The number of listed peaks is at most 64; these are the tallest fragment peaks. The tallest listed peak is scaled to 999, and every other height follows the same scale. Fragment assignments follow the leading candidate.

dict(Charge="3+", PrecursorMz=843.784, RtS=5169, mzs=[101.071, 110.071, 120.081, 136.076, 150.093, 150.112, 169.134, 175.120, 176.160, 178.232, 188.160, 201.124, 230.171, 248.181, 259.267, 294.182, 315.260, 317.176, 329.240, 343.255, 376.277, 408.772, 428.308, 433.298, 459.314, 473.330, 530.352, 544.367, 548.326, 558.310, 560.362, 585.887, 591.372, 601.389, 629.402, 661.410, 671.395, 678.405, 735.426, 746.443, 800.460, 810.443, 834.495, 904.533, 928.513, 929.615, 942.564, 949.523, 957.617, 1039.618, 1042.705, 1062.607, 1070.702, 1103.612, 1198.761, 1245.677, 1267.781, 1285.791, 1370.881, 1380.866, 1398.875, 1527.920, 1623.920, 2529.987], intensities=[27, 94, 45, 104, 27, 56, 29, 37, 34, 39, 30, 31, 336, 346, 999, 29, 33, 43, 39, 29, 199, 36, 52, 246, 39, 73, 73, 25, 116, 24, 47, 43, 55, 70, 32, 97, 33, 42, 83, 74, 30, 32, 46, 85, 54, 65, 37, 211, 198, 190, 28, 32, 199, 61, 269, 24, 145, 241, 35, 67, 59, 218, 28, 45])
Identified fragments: y1 +K[+229.1629] = 376.28, y4 +WTM[+15.9949] = 810.44, y7 +PPV = 1103.61, b1 +[+229.1629]-V = 329.24, b2 +V = 428.31, b3 +Y = 591.37, b4 +S = 678.41, b5 +G = 735.43, b6 +V = 834.50, b7 +D = 949.52, b8 +L = 1062.61, y2-CH4SO = 459.31, y3-CH4SO = 560.36, y4-CH4SO = 746.44, y6-CH4SO = 942.56, y7-CH4SO = 1039.62, b10-H2O = 1245.68, imm. Y = 136.08, whole tag = 230.17
Peptide: [+229.1629]-VVYSGVDLNSYPPVWTM[+15.9949]K[+229.1629] 0.99
PTMs: a TMT 6/10/11-plex tag on the N-terminus, oxidation on M17 and a TMT 6/10/11-plex tag on K18 | Matched intensity: 27% | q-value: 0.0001 | Precursor neutral mass: 2528.330 Da | Order taken from the database: N9-Y11, P12-V14, W15-M17

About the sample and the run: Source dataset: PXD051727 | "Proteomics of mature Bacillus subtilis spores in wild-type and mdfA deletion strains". The sample analysed here came from Bacillus subtilis PY79. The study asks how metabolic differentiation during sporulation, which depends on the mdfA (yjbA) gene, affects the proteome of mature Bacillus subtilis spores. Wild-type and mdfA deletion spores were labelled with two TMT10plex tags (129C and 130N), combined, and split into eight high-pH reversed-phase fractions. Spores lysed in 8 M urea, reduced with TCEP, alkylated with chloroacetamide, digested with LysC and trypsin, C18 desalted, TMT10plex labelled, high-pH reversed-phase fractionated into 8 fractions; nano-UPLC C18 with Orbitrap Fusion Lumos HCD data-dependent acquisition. Experimental condition: strain: PY79; material: mature spores; extract: high pH reversed-phase peptide fraction; fraction: 6. Proteolytic enzyme: trypsin.